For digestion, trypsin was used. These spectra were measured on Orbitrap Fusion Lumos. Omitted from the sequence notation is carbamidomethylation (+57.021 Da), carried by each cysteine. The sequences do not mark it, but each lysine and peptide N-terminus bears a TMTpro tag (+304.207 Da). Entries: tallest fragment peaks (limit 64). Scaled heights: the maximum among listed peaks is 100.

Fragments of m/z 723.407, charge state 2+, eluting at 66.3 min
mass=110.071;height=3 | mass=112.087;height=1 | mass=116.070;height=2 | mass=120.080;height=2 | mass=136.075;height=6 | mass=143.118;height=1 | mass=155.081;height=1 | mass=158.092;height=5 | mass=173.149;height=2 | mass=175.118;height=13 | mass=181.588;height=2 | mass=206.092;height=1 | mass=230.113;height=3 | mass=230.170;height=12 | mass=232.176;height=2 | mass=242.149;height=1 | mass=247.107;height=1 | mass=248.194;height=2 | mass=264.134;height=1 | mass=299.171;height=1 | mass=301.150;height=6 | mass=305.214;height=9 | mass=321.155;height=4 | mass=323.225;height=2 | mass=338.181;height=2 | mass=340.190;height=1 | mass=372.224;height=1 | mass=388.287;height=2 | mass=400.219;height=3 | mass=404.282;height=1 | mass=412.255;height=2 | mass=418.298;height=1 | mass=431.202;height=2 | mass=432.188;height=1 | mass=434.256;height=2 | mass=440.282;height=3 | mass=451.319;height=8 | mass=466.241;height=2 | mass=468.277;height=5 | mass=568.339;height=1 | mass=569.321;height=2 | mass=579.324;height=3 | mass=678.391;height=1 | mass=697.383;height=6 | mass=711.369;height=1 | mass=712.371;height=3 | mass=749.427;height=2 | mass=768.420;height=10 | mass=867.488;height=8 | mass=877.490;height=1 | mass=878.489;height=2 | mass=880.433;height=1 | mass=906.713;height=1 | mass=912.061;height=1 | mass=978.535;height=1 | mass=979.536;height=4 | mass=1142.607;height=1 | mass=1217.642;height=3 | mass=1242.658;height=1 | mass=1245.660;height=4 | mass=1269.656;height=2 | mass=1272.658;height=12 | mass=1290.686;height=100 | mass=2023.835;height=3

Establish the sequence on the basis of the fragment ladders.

A neutral mass of 1444.799 Da follows from the precursor at m/z 723.407 with charge 2+.

y series, C-terminal residue first, counted from water plus a proton (19.018):
y1 175.118: +156.100 = R
y2 338.181: +163.063 = Y
y3 466.241: +128.060 = Q
y4 579.324: +113.083 = L/I
y5 678.391: +99.067 = V
y6 749.427: +71.036 = A
y7 877.490: +128.063 = Q
y8 978.535: +101.045 = T
The last y ion falls 467.27 short of MH+, which corresponds to Y with the terminal +304.21

b ions in order from the N-terminus, measured from a proton (1.007):
b1 468.277: +467.270 = Y with the terminal +304.21
b2 569.321: +101.044 = T
b3 697.383: +128.062 = Q
b4 768.420: +71.037 = A
b5 867.488: +99.068 = V

The matched sequence, YTQAVIQYR, has a theoretical mass of 1444.800 Da. Telling L from I takes more than these masses.

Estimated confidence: 0.99
Annotated peaks: 175.118 y1, 338.181 y2, 466.241 y3, 579.324 y4, 678.391 y5, 749.427 y6, 877.490 y7, 978.535 y8, 468.277 b1, 569.321 b2, 697.383 b3, 768.420 b4, 867.488 b5, 158.092 y1-NH3, 321.155 y2-NH3, 440.282 a1, 299.171 int(QAV), 301.150 int(TQA), 400.219 int(TQAV), 412.255 int(QAVI), 112.087 imm. R-NH3, 136.075 imm. Y, 305.214 intact tag